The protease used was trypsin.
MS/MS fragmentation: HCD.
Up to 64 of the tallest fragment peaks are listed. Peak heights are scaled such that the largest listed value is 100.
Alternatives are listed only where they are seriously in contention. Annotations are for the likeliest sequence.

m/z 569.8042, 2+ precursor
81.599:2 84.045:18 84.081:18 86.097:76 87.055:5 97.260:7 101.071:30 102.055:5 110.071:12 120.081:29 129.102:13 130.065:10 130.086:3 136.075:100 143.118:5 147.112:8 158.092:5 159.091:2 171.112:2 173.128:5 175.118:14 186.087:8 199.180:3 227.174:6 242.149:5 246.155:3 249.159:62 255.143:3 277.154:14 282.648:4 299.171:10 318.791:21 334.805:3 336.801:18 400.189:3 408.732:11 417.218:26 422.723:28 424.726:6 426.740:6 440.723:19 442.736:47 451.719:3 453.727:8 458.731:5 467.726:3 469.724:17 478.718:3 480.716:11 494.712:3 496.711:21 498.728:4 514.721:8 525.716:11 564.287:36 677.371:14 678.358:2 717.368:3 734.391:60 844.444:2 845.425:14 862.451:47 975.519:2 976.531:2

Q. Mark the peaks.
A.
- y1, 175.12
- y2, 246.16
- y4, 417.22
- y5, 564.29
- y5(2+), 282.65
- y6, 677.37
- y7, 734.39
- y8, 862.45
- b2, 277.15
- y1-NH3, 158.09
- y4-NH3, 400.19
- y7-NH3, 717.37
- y8-NH3, 845.43
- a2, 249.16
- int(GL-CO), 143.12
- int(GL), 171.11
- int(QG), 186.09
- int(LQ), 242.15
- int(LQG), 299.17
- immonium Q-NH3, 84.05
- immonium L/I, 86.10
- immonium N, 87.06
- immonium Q, 101.07
- immonium F, 120.08
- immonium Y, 136.08

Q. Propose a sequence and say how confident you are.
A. YLQGLFGNAR
Estimated confidence: very high
Could also be: none

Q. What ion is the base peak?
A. The peak at m/z 136.075 is the ion immonium Y, which here means the immonium ion of tyrosine.

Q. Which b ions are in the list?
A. b2.